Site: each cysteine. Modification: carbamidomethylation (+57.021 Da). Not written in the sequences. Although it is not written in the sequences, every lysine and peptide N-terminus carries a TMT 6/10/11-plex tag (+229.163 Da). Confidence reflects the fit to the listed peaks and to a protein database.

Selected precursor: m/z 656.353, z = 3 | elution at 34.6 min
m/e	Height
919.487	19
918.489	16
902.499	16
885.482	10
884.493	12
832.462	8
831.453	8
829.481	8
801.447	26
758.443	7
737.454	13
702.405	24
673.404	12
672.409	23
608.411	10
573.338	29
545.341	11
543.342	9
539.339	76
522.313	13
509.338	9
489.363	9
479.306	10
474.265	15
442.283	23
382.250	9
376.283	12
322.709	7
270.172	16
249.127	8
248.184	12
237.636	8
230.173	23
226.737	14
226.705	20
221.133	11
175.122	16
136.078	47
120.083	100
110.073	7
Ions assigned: {"imm. F": 120.083, "imm. Y": 136.078, "y1": 175.122, "internal TF-CO": 221.133, "cleaved tag": 230.173, "internal TF": 249.127, "y5++": 270.172, "y4": 442.283, "b2": 474.265, "b3-CH4SO": 509.338, "y5-NH3": 522.313, "y5": 539.339, "a3": 545.341, "b3": 573.338, "b4-CH4SO": 608.411, "b4": 672.409, "b4 isotope": 673.404, "y6": 702.405, "b5-CH4SO": 737.454, "b5": 801.447, "y7": 831.453, "b6-H2O": 884.493, "b6-H2O isotope": 885.482, "b6": 902.499, "y8": 918.489}
Sequence: PM[+15.9949]VVETFSEYPPLGR (confident)
Modified residues: oxidation on M2
Formula: C87[13C]4H140N19[15N]O26S
Calculated monoisotopic mass: 1966.0073 Da
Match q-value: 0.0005
Observed mass: 1966.037 Da

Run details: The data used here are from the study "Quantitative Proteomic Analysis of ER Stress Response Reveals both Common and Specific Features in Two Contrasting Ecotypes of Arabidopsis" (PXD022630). The sample was taken from Arabidopsis thaliana. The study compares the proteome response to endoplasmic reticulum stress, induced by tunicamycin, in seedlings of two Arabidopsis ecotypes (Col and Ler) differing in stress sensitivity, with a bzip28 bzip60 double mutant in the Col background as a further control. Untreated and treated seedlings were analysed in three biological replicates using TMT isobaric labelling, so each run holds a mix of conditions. Sample conditions: material: whole seedlings. Protease used: trypsin. Acquired on Q Exactive with HCD.